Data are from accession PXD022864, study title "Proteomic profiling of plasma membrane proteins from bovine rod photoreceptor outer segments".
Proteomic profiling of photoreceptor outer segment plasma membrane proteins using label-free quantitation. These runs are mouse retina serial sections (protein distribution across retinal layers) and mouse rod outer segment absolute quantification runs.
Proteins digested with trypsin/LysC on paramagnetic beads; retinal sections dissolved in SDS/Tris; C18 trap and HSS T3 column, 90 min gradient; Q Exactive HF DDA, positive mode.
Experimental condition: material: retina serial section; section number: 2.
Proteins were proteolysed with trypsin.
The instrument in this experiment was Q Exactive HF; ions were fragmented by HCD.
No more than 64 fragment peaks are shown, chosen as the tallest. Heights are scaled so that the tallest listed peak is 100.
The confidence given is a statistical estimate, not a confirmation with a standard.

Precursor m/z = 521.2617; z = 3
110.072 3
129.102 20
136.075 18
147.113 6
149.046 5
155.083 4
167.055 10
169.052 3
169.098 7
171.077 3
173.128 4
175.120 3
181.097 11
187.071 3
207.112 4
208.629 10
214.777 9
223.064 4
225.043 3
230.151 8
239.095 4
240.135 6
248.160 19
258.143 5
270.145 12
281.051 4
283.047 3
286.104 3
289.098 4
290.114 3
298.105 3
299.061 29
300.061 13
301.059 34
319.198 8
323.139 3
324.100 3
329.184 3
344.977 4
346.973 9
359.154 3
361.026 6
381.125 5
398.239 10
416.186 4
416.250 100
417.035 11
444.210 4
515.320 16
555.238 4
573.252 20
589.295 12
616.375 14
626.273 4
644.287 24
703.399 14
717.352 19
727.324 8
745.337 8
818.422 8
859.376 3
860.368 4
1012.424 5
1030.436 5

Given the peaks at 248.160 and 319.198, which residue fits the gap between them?
The spacing of 71.038 matches alanine (A), whose residue mass is 71.037.

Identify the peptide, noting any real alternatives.
- KEEGEATNSTVPATK (0.99)

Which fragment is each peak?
{"129.102": "y1-18", "147.113": "y1", "169.098": "PA internal", "187.071": "EG internal", "208.629": "y4^2", "230.151": "a2", "240.135": "b2-18", "248.160": "y2", "258.143": "b2", "270.145": "PAT internal", "319.198": "y3", "359.154": "GEAT internal", "398.239": "y4-18", "416.250": "y4", "444.210": "b4", "515.320": "y5", "555.238": "b5-18", "573.252": "b5", "616.375": "y6", "626.273": "b6-18", "644.287": "b6", "703.399": "y7", "727.324": "b7-18", "745.337": "b7", "859.376": "b8", "1030.436": "b10-17"}

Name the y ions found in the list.
y1, y2, y3, y4, y5, y6 and y7.

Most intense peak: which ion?
It is y4 at m/z 416.250: the last 4 residues (PATK), charge 1+.